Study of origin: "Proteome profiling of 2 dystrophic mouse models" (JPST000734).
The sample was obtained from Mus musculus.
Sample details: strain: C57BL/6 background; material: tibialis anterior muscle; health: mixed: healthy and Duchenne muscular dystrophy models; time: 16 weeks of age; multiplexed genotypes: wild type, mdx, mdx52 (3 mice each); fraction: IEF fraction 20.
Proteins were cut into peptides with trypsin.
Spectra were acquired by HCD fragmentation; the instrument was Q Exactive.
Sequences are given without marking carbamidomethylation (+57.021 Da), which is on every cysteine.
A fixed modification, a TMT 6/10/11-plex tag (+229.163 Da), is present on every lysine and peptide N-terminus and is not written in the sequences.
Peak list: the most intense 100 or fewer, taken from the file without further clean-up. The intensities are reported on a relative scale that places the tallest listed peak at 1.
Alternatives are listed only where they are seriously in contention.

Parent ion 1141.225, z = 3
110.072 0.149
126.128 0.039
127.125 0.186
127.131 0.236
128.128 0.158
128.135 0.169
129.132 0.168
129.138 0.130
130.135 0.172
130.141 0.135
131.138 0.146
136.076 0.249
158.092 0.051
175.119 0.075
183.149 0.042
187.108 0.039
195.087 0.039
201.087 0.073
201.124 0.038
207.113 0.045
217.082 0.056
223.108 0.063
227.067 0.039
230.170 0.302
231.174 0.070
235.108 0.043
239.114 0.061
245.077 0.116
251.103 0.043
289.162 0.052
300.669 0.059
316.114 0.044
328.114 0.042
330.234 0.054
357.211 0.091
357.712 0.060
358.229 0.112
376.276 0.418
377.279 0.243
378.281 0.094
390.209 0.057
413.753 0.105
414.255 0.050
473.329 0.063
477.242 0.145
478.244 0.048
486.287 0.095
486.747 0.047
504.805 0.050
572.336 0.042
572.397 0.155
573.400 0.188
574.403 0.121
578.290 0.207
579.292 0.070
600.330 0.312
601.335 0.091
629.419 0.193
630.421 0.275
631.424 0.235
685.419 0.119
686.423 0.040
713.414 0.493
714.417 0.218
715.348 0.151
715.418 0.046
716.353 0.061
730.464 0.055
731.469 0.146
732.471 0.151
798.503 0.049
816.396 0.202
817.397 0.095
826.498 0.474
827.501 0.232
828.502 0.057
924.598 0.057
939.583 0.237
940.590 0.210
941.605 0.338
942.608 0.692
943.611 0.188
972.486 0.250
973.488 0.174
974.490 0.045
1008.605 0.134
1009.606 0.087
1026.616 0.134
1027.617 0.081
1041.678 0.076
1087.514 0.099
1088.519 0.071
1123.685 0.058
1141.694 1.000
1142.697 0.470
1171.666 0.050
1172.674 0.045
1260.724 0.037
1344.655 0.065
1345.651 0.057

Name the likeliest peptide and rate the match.
- QQNLILSYAEDETDVEGTVN[+0.9840]GVTHTSTGGR [near certain, 99%]

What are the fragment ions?
y(1) 175.119
y(3) 289.162
y(4) 390.209
y(5) 477.242
y(6) 578.290
y(7) 715.348
y(8) 816.396
y(10) 972.486
y(10)²⁺ 486.747
y(11) 1087.514
y(14) 1344.655
b(1) 358.229
b(2) 486.287
b(3) 600.330
b(4) 713.414
b(5) 826.498
b(6) 939.583
b(7) 1026.616
b(9) 1260.724
y(1)-NH3 158.092
b(7)-H2O 1008.605
b(8)-H2O 1171.666
a(1) 330.234
a(3) 572.336
a(4) 685.419
a(5) 798.503
int. AE 201.087
int. LS 201.124
int. YA-CO 207.113
int. TD 217.082
int. SY-CO 223.108
int. ED-H2O 227.067
int. YA 235.108
int. TH 239.114
int. ED 245.077
int. SY 251.103
int. AED 316.114
H immonium 110.072
Y immonium 136.076
cleaved tag 230.170
reporter ion 126.128
reporter ion 127.125
reporter ion 127.131
reporter ion 128.128
reporter ion 128.135
reporter ion 129.132
reporter ion 129.138
reporter ion 130.135
reporter ion 130.141
reporter ion 131.138
cleaved tag iso1 231.174
y(5) iso1 478.244
y(6) iso1 579.292
b(3) iso1 601.335
a(4) iso1 686.423
b(4) iso1 714.417
b(4) iso2 715.418
y(7) iso1 716.353
y(8) iso1 817.397
b(5) iso1 827.501
b(5) iso2 828.502
b(6) iso1 940.590
y(10) iso1 973.488
y(10) iso2 974.490
b(7)-H2O iso1 1009.606
b(7) iso1 1027.617
y(11) iso1 1088.519
b(8)-H2O iso1 1172.674
y(14) iso1 1345.651

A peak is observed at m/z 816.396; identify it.
That's y(8) at m/z 816.396, in other words the last 8 residues (THTSTGGR), charge 1+.